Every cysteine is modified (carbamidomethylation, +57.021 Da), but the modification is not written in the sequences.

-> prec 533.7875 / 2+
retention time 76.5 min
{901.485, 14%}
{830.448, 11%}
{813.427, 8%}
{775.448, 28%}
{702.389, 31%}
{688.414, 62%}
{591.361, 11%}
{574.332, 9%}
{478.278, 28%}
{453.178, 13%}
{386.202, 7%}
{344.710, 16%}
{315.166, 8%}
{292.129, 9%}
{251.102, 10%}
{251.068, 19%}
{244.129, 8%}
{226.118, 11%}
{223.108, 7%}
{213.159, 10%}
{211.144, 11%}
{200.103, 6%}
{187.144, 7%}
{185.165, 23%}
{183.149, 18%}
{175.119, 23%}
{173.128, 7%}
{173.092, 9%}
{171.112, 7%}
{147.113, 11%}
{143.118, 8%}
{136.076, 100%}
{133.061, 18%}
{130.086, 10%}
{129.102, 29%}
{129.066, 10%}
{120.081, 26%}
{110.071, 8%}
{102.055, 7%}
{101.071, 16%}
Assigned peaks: y1 (175.12), y4 (478.28), y5 (591.36), y6 (688.41), y6++ (344.71), y7 (775.45), b2 (129.07), b3 (292.13), y5-NH3 (574.33), a2 (101.07), internal IG-CO (143.12), internal IG (171.11), internal PI-CO (183.15), internal PI (211.14), internal YS-CO (223.11), internal YS (251.10), imm. F (120.08), imm. Y (136.08)
Best match: AGYSPIGFVR (99%)
Modified residues: none; Theoretical neutral mass: 1065.5607 Da; Precursor mass error: -0.3 ppm; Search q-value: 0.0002; Species: Chlorella vulgaris; Observed mass: 1065.560 Da

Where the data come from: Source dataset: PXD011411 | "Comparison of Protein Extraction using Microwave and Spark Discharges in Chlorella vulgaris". Taxonomy: Chlorella vulgaris. Sample details: material: whole cells; treatment: spark discharge; extract: pellet; time: directly processed. Peptides were produced with trypsin as the protease. Acquired on Q Exactive with HCD.